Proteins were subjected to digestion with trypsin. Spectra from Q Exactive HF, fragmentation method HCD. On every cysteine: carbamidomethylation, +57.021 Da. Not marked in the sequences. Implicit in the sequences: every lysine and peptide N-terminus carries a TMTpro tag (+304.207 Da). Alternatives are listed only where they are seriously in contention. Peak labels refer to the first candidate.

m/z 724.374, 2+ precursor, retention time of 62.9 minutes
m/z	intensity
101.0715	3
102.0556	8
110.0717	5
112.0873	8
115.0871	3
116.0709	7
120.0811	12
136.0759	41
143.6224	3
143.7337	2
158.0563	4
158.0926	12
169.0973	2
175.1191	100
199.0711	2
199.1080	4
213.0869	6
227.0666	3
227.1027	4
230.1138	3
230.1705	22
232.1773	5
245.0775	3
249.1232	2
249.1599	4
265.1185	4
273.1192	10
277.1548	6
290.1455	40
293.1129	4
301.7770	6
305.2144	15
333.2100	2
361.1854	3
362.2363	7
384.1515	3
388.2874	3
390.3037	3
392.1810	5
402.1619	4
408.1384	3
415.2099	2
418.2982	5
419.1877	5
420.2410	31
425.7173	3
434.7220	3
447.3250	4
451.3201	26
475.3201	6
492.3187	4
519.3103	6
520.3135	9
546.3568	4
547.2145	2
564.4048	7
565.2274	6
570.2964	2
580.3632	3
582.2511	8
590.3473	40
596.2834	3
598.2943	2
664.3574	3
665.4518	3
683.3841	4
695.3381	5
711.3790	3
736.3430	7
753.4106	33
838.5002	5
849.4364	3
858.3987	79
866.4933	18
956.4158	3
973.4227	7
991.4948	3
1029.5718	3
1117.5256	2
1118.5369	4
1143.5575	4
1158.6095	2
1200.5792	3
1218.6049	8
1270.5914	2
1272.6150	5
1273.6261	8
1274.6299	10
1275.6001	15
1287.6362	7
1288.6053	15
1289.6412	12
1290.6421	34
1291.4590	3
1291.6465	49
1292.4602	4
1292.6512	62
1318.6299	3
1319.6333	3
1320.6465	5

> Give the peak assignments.
175.1191 (y1 +R); 290.1455 (y2 +D); 419.1877 (y3 +E); 582.2511 (y4 +Y); 695.3381 (y5 +I); 858.3987 (y6 +Y); 973.4227 (y7 +D); 362.2363 (b1 +G); 475.3201 (b2 +L); 590.3473 (b3 +D); 753.4106 (b4 +Y); 866.4933 (b5 +I); 1158.6095 (b7 +YE); 1273.6261 (b8 +D); 158.0926 (y1-NH3); 273.1192 (y2-NH3); 402.1619 (y3-NH3); 565.2274 (y4-NH3); 447.3250 (a2); 838.5002 (a5); 227.0666 (internal ED-H2O); 245.0775 (internal ED); 249.1599 (internal YI-CO); 265.1185 (internal YE-CO); 277.1548 (internal YI); 293.1129 (internal YE); 392.1810 (internal LDY); 408.1384 (internal YED); 102.0556 (E immonium); 112.0873 (R-NH3 immonium); 136.0759 (Y immonium); 305.2144 (cleaved tag); 1274.6299 (b8 iso1)

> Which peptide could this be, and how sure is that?
GLDYIYEDR 0.99

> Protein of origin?
NAD(P)H-quinone oxidoreductase subunit O, chloroplastic (ndhO, Q9S829), residues 105 to 113 (other genes whose proteins hold it: 2).

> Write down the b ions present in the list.
b1, b2, b3, b4, b5, b7 and b8.

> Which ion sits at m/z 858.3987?
That peak, m/z 858.3987, is y6: the last 6 residues (YIYEDR), charge 1+.